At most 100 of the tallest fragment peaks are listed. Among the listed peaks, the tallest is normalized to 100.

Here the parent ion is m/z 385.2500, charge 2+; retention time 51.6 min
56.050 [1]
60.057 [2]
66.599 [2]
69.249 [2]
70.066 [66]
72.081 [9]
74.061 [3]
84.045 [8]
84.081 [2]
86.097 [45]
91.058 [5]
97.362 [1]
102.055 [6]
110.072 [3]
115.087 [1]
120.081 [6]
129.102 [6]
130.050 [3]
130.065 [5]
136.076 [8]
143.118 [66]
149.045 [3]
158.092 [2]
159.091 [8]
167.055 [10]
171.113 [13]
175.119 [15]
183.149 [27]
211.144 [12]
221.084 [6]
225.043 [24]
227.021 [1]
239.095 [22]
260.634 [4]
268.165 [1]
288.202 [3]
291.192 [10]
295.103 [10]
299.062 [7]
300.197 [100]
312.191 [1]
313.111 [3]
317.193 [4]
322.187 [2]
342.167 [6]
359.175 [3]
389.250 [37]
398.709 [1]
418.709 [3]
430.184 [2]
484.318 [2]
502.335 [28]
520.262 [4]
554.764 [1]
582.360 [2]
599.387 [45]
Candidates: {"GLPLTLR": 0.50, "GLPLTIR": 0.50}
These differ only by I and L, which have the same mass.
Observed mass: 768.485 Da
Ions assigned (best match): 70.066 Imm-P | 74.061 Imm-T | 86.097 Imm-L/I | 143.118 a2 | 158.092 y1-NH3 | 171.113 b2 | 175.119 y1 | 183.149 LP-CO internal | 211.144 LP internal | 268.165 b3 | 288.202 y2 | 291.192 y5-H2O(2+) | 300.197 y5(2+) | 312.191 PLT internal | 389.250 y3 | 502.335 y4 | 582.360 y5-NH3 | 599.387 y5

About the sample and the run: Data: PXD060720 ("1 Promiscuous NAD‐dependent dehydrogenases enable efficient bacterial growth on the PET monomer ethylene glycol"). Taxonomy: Paracoccus denitrificans SD1. Experimental condition: material: cells. For digestion, trypsin was used. Recorded with HCD fragmentation (instrument: Orbitrap Exploris 480).